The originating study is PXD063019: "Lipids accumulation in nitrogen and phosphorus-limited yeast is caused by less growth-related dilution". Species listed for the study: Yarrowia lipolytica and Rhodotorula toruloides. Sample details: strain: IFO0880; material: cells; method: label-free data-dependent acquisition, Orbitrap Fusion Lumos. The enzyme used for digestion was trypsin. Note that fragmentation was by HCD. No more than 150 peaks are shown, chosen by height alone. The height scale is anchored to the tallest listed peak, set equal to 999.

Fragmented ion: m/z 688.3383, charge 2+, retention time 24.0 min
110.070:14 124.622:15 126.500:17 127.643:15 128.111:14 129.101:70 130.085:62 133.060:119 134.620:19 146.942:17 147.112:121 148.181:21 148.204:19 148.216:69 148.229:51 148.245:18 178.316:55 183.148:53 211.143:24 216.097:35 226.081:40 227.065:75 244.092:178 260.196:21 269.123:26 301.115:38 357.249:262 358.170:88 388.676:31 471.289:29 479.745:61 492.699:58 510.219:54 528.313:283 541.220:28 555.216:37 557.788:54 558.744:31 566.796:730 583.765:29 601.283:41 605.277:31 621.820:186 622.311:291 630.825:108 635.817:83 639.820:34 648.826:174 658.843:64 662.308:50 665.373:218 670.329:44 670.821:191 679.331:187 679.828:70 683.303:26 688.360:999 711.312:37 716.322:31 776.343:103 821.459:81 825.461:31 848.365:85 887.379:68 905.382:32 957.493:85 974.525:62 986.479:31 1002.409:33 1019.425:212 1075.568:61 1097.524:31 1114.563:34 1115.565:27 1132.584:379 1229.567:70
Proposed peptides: {"DQGTH[Oxidation]GVHGNPLK": "90%"}
PTMs: oxidation on H5; Formula: C57H90N20O20; Error: -1.4 ppm; Explained intensity: 63%; Cleavages seen: 11 of 12; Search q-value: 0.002; Observed mass: 1374.662 Da; Stretches of unproven order: G6-V7
Fragment matches: 147.112 is y1 +K, 260.196 is y2 +L, 357.249 is y3 +P, 471.289 is y4 +N, 528.313 is y5 +G, 665.373 is y6 +H, 821.459 is y8 +GV, 974.525 is y9 +H[Oxidation], 1075.568 is y10 +T, 1132.584 is y11 +G, 566.796 is y11 2+, 630.825 is y12 2+ +Q, 244.092 is b2 +DQ, 301.115 is b3 +G, 555.216 is b5 +TH[Oxidation], 711.312 is b7 +GV, 848.365 is b8 +H, 905.382 is b9 +G, 1019.425 is b10 +N, 510.219 is b10 2+, 558.744 is b11 2+ +P, 1229.567 is b12 +L, 129.101 is y1-H2O, 130.085 is y1-NH3, 957.493 is y9-NH3, 1114.563 is y11-H2O, 557.788 is y11-H2O 2+, 621.820 is y12-H2O 2+, 622.311 is y12-NH3 2+, 226.081 is b2-H2O, 227.065 is b2-NH3, 887.379 is b9-H2O, 1002.409 is b10-NH3, 216.097 is a2, 679.331 is precursor-H2O 2+, 183.148 is PL-CO internal, 211.143 is PL internal, 269.123 is GNP internal, 110.070 is imm(H), 679.828 is precursor-H2O 2+ isotope, 1115.565 is y11-H2O isotope